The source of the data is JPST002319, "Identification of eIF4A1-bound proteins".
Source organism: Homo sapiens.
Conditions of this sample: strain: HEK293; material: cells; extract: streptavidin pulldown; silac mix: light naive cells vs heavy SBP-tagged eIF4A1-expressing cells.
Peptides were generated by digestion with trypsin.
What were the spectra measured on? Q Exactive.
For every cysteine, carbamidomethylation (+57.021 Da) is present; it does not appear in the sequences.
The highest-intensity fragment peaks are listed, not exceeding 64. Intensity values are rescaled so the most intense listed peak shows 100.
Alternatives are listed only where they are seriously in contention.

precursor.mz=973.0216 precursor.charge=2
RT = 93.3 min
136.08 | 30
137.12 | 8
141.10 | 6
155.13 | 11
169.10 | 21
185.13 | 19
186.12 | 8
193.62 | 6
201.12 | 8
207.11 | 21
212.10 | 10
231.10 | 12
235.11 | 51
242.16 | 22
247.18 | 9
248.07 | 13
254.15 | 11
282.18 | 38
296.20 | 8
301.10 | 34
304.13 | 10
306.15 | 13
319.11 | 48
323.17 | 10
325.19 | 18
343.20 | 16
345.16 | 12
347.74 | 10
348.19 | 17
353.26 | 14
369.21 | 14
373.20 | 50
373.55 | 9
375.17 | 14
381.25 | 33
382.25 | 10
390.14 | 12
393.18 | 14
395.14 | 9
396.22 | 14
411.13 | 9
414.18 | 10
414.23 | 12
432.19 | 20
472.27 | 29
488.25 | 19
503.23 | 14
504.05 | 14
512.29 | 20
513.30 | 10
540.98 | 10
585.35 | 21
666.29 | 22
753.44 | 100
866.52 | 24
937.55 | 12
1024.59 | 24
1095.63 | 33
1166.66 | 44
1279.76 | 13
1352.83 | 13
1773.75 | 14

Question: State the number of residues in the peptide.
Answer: 19 residues in total.

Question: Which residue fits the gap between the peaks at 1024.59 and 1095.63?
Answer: The difference is 71.04, which corresponds to alanine (A), residue mass 71.04.

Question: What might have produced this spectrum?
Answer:
1. YAICSALAASALPALVMSK[+8.0142] 99%

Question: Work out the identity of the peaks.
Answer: 136.08 is immonium Y | 137.12 is y1-H2O | 141.10 is internal PA-CO | 155.13 is y1 | 169.10 is internal PA | 185.13 is internal AI | 207.11 is a2 | 235.11 is b2 | 242.16 is y2 | 248.07 is internal CS | 282.18 is internal ALP | 301.10 is internal CSA-H2O | 319.11 is internal CSA | 343.20 is internal SALA | 345.16 is internal AIC | 348.19 is b3 | 369.21 is internal SALP | 373.20 is y3 | 381.25 is internal PALV | 432.19 is internal AICS | 472.27 is y4 | 512.29 is internal PALVM | 585.35 is y5 | 666.29 is b6 | 753.44 is y7 | 866.52 is y8 | 937.55 is y9 | 1024.59 is y10 | 1095.63 is y11 | 1166.66 is y12 | 1279.76 is y13

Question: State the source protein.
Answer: Large ribosomal subunit protein uL4 (RPL4, P36578), residues 122 to 140.

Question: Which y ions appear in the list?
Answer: y1, y2, y3, y4, y5, y7, y8, y9, y10, y11, y12 and y13.

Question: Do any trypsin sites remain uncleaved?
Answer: There are none.